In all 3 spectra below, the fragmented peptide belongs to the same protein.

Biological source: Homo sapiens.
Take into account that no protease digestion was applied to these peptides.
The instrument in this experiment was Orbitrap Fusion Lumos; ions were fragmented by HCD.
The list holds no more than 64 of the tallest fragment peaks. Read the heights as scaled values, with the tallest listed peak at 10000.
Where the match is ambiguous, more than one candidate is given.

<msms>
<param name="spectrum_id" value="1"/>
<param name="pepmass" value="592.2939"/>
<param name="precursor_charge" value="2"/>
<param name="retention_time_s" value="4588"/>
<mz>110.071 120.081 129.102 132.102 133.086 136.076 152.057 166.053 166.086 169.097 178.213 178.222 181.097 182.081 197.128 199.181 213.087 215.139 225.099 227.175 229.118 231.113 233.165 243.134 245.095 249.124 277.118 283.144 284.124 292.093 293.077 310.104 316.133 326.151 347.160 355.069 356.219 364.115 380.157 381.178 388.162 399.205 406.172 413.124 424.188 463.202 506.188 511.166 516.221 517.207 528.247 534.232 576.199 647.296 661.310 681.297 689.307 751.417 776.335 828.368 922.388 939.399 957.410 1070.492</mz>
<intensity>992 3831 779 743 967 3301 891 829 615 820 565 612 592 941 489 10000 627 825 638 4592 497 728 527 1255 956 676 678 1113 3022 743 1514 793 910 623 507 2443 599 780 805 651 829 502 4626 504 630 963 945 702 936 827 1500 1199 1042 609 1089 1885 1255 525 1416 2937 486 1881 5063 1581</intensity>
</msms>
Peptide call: LLEFFQHSY (confident, 99%)
Marked peaks:
110.071	imm. H
120.081	imm. F
136.076	imm. Y
182.081	y1
199.181	a2
215.139	internal LE-CO
225.099	internal HS
227.175	b2
243.134	internal LE
249.124	internal EF-CO
277.118	internal EF
356.219	b3
388.162	y3-H2O
406.172	y3
424.188	internal EFF
516.221	y4-H2O
517.207	y4-NH3
534.232	y4
681.297	y5
828.368	y6
939.399	y7-H2O
957.410	y7
1070.492	y8

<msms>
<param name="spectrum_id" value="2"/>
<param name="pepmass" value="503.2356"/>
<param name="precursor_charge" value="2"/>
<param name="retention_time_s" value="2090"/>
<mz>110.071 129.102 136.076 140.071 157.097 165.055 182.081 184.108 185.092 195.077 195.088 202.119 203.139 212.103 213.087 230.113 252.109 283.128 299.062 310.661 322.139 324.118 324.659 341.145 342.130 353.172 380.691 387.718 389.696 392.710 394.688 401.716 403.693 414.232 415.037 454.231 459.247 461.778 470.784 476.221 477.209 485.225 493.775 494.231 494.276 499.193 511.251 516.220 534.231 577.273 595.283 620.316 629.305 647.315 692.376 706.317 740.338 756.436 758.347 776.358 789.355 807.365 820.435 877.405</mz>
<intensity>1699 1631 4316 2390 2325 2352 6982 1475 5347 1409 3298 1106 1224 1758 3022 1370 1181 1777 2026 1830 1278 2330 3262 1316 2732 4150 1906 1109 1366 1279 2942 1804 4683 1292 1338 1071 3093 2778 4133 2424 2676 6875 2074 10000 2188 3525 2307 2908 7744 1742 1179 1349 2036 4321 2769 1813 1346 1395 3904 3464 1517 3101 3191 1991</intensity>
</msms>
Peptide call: QTELGHGTY (confident, 99%)
Marked peaks:
110.071	imm. H
136.076	imm. Y
182.081	y1
195.088	internal GH
202.119	a2
212.103	b2-H2O
213.087	b2-NH3
230.113	b2
252.109	internal GHG
283.128	y2
322.139	y3-H2O
324.659	b6-H2O++
341.145	b3-H2O
342.130	b3-NH3
353.172	b7-H2O++
403.693	b8-H2O++
454.231	b4-H2O
477.209	y4
494.231	p-H2O++
511.251	b5-H2O
516.220	y5-H2O
534.231	y5
629.305	y6-H2O
647.315	y6
706.317	b7-NH3
758.347	y7-H2O
776.358	y7
807.365	b8-NH3
877.405	y8

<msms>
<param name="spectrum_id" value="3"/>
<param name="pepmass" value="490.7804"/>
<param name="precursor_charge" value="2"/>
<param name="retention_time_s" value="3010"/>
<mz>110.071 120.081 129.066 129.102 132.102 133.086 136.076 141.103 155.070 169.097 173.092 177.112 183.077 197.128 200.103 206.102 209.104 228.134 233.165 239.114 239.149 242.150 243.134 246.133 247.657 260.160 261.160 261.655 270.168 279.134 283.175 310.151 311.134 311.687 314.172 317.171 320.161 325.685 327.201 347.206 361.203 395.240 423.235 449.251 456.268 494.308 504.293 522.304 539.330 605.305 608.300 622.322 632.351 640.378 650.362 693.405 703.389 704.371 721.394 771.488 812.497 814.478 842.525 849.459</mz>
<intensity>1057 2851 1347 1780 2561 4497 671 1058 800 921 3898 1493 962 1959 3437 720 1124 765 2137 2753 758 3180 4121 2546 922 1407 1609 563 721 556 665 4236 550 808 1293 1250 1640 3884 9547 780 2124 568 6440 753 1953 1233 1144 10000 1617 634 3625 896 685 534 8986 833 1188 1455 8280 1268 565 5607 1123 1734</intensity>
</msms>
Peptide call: THALVQAQL (confident, 99%)
Marked peaks:
110.071	imm. H
132.102	y1
200.103	internal QA
209.104	internal HA
228.134	internal VQ
239.114	b2
242.150	y2-H2O
243.134	y2-NH3
260.160	y2
261.655	b5++
310.151	b3
314.172	y3-NH3
317.171	b6-NH3++
325.685	b6++
361.203	b7++
395.240	a4
423.235	b4
494.308	a5
504.293	b5-H2O
522.304	b5
632.351	b6-H2O
650.362	b6
693.405	a7
703.389	b7-H2O
704.371	b7-NH3
721.394	b7
849.459	b8

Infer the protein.
Peroxisomal acyl-coenzyme A oxidase 2 (ACOX2, Q99424).

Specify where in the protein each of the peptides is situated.
QTELGHGTY (153-161), THALVQAQL (200-208), LLEFFQHSY (364-372).

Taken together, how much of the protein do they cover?
Covered: 27 of 681 residues = 4%.